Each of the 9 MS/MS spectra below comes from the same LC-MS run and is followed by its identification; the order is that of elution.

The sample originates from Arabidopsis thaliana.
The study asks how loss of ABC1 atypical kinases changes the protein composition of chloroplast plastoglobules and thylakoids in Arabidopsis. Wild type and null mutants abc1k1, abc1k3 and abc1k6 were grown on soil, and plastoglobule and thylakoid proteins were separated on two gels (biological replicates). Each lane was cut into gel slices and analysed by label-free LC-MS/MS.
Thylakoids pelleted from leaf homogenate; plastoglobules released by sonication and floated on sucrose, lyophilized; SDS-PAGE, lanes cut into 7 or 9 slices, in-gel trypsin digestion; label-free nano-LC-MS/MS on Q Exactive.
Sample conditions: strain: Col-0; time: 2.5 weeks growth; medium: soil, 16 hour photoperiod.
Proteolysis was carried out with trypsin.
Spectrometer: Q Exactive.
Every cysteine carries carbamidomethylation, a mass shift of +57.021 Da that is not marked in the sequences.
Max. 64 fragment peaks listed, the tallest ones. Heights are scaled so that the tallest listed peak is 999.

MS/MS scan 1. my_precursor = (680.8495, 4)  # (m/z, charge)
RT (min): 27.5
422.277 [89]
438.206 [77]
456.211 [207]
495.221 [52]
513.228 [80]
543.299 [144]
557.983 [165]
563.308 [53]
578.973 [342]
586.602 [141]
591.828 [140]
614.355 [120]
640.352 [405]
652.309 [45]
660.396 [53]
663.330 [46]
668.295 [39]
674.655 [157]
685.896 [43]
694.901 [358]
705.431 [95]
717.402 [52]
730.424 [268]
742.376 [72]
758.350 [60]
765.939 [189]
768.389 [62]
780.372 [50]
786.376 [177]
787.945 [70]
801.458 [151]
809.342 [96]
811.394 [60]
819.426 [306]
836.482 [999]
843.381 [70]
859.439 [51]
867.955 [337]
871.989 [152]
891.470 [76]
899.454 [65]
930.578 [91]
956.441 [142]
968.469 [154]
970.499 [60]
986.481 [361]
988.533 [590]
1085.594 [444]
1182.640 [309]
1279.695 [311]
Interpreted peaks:
ion	m/z
internal PPSSS	456.21
y10²⁺	543.30
y17³⁺	578.97
y11²⁺	591.83
y12²⁺	640.35
b7	786.38
y16²⁺	819.43
y17-NH3²⁺	859.44
y17²⁺	867.96
y8	891.47
b8	899.45
b9-H2O	968.47
b9	986.48
y9	988.53
y10	1085.59
y11	1182.64
y12	1279.70
Call: AEDIDKNISPPSSSPPPPSAEEVTKK (90%)
Share of listed intensity explained: 51%
Observed mass: 2719.369 Da
Order not fixed by the main ion series: A1-N7, P11-S14, S19-K26

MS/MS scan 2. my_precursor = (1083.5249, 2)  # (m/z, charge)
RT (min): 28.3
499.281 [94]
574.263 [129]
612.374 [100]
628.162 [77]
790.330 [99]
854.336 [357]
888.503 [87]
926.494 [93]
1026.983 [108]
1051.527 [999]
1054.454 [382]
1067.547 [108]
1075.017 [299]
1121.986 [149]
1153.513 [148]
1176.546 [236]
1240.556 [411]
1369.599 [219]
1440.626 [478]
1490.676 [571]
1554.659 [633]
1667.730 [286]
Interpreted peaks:
ion	m/z
b4	499.28
y6-CH4SO	574.26
b5	612.37
y8-CH4SO	790.33
y8	854.34
b8	926.49
y19²⁺	1026.98
p-CH4SO²⁺	1051.53
y10	1054.45
p-NH3²⁺	1075.02
y11	1153.51
y12-CH4SO	1176.55
y12	1240.56
y13	1369.60
y14	1440.63
y15-CH4SO	1490.68
y15	1554.66
y16	1667.73
Call: IKEQLNAESVTVTDM[Oxidation]SGDGR (90%)
Share of listed intensity explained: 93%
From protein: Protein BOLA4, chloroplastic/mitochondrial (BOLA4, Q9LF68)
Observed mass: 2165.035 Da
Order not fixed by the main ion series: K2-Q4, T11-V12, T13-R20

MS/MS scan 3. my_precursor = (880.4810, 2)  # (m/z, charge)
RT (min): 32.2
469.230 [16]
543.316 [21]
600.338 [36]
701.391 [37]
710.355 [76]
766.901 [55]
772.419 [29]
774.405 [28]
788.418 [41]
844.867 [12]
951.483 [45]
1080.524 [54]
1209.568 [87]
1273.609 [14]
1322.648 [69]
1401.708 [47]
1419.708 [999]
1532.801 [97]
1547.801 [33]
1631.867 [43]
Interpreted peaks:
ion	m/z
internal PLEE	469.23
y5	543.32
y6	600.34
y7	701.39
y13²⁺	710.36
y14²⁺	766.90
y8	788.42
y9	951.48
y10	1080.52
y11	1209.57
y12	1322.65
y13-H2O	1401.71
y13	1419.71
y14	1532.80
y15	1631.87
Call: KVIPLEEYSTGPEGLK (99%)
Share of listed intensity explained: 94%
Observed mass: 1758.947 Da
Order not fixed by the main ion series: P12-K16

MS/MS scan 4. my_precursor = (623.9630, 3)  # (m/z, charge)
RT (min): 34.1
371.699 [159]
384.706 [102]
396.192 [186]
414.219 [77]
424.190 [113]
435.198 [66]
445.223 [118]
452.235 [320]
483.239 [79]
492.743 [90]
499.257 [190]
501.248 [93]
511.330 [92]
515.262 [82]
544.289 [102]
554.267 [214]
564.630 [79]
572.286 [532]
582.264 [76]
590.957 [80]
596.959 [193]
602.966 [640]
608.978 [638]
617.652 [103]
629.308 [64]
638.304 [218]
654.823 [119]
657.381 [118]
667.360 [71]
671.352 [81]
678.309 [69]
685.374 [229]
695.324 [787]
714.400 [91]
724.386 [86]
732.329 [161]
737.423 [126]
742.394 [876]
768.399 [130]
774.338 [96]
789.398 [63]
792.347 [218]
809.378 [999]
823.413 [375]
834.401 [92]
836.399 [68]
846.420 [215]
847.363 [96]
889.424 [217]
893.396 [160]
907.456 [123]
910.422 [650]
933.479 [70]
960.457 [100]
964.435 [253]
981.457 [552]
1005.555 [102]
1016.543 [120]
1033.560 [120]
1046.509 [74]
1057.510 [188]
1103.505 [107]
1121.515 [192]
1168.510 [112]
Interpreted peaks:
ion	m/z
b7²⁺	371.70
b3	414.22
y3-NH3	435.20
b8²⁺	445.22
y3	452.24
b4-H2O	483.24
b4	501.25
a5	544.29
b5-H2O	554.27
b5	572.29
y4	638.30
b6-H2O	667.36
y5-NH3	678.31
b6	685.37
y5	695.32
a7	714.40
b7-H2O	724.39
b7	742.39
y6-NH3	792.35
y6	809.38
b8	889.42
y7-NH3	893.40
y7	910.42
b9	960.46
y8-NH3	964.44
y8	981.46
y10-CH4SO	1121.52
y10-NH3	1168.51
Call: HLYSAIGM[Oxidation]ATNGWYNR (99%)
Share of listed intensity explained: 59%
From protein: PsbP domain-containing protein 3, chloroplastic (PPD3, Q9S720)
Observed mass: 1868.867 Da
Order not fixed by the main ion series: H1-Y3, Y14-R16

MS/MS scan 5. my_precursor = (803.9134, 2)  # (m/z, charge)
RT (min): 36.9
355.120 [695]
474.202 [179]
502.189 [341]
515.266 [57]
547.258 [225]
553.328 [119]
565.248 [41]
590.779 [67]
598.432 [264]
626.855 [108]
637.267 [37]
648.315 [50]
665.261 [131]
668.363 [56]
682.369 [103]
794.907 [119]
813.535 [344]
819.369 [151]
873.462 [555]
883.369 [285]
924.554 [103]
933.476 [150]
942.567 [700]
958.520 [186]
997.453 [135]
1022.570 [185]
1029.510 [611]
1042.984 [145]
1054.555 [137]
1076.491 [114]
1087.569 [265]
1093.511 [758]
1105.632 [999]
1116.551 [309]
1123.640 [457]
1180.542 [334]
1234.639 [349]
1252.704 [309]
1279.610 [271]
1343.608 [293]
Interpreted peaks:
ion	m/z
y5	598.43
y10²⁺	626.86
a5	637.27
b5	665.26
y11-NH3²⁺	682.37
p-H2O²⁺	794.91
y8-H2O	924.55
y8	942.57
y9	1105.63
y10	1252.70
Call: [Gln->pyro-Glu]-QDQFYETNPLLKK (90%)
Share of listed intensity explained: 27%
Observed mass: 1605.812 Da
Order not fixed by the main ion series: Q1-Q3, E6-N8, P9-K13

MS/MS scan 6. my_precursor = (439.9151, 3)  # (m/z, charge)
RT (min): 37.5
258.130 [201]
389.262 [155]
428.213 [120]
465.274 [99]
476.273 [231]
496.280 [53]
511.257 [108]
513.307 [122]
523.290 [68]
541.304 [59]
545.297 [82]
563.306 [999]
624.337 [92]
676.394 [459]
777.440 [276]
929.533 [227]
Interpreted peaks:
ion	m/z
b5	428.21
y9-H2O²⁺	465.27
y4	476.27
a6	513.31
b6-H2O	523.29
b6	541.30
y5-H2O	545.30
y5	563.31
b7-H2O	624.34
y6	676.39
y7	777.44
y9-H2O	929.53
Call: AEGLGLTLSSLEK (90%)
Share of listed intensity explained: 85%
From protein: Transmembrane protein, putative (DUF1118) (RIQ2, Q94F10)
Observed mass: 1316.723 Da
Order not fixed by the main ion series: A1-G5, S10-K13

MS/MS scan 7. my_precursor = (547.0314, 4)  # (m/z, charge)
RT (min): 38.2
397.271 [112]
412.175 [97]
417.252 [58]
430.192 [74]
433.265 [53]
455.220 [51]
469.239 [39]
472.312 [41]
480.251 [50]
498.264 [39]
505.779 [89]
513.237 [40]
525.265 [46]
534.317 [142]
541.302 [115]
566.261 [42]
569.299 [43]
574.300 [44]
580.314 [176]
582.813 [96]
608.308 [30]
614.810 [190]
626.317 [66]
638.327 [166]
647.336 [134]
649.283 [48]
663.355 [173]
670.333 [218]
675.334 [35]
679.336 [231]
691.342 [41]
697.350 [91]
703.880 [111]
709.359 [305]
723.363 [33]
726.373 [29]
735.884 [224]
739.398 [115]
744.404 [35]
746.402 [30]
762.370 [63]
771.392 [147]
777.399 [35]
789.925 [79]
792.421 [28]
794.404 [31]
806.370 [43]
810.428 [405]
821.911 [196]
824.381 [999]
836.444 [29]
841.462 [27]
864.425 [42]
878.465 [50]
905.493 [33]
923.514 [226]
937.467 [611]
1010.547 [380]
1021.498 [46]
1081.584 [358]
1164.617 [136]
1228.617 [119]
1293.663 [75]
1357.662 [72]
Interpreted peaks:
ion	m/z
b5	430.19
y8²⁺	505.78
b6-H2O	525.27
y4	534.32
y9²⁺	541.30
y10-CH4SO²⁺	582.81
y10²⁺	614.81
b7-H2O	626.32
y11-CH4SO²⁺	647.34
y5	663.36
y11-H2O²⁺	670.33
y11²⁺	679.34
b8-H2O	697.35
y12-CH4SO²⁺	703.88
y12²⁺	735.88
y13-CH4SO²⁺	739.40
y13²⁺	771.39
y14-CH4SO²⁺	789.93
y6-H2O	792.42
y6	810.43
y14²⁺	821.91
y15²⁺	878.47
y7-H2O	905.49
y7	923.51
y8	1010.55
y9	1081.58
y10-CH4SO	1164.62
y10	1228.62
y11-CH4SO	1293.66
y11	1357.66
Call: GAETALTALEM[Oxidation]ASLFEHHLK (99%)
Share of listed intensity explained: 55%
Observed mass: 2184.096 Da
Order not fixed by the main ion series: G1-A5, H17-K20

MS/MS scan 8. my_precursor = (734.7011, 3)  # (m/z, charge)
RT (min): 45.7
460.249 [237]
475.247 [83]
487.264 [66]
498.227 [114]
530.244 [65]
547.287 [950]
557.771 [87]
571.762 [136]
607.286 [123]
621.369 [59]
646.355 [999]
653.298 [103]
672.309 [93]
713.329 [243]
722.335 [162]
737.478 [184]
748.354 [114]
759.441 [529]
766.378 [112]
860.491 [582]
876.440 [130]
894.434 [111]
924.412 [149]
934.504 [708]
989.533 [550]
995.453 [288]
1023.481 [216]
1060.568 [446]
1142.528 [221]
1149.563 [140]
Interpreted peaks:
ion	m/z
y4	460.25
b9²⁺	498.23
y5	547.29
b10²⁺	571.76
b11²⁺	607.29
y6	646.36
b13-H2O²⁺	713.33
b13²⁺	722.34
y7	759.44
y8	860.49
b8	924.41
y9	989.53
b9	995.45
y10	1060.57
b10	1142.53
b11-CH4SO	1149.56
Call: M[Oxidation]ESFGKVEAFAETLVSGLDR (90%)
Share of listed intensity explained: 73%
From protein: PsbP domain-containing protein 3, chloroplastic (PPD3, Q9S720)
Observed mass: 2201.081 Da
Order not fixed by the main ion series: M1-E8, G17-R20

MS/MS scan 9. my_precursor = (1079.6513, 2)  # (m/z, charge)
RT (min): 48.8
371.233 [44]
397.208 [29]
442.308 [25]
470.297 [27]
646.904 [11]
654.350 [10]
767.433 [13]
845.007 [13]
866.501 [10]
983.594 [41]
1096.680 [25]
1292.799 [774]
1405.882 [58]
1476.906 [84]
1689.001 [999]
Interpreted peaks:
ion	m/z
b4	371.23
internal PDAI	397.21
b5	470.30
y12²⁺	646.90
y16²⁺	845.01
b9	866.50
y9	983.59
y10	1096.68
y12	1292.80
y13	1405.88
y14	1476.91
y16	1689.00
Call: IVTGVPDAIPVIGSPLVELLR (90%)
Share of listed intensity explained: 98%
From protein: Cytochrome b6 (petB, P56773)
Observed mass: 2157.288 Da
Order not fixed by the main ion series: I1-G4, P6-D7, P10-V11, G13-R21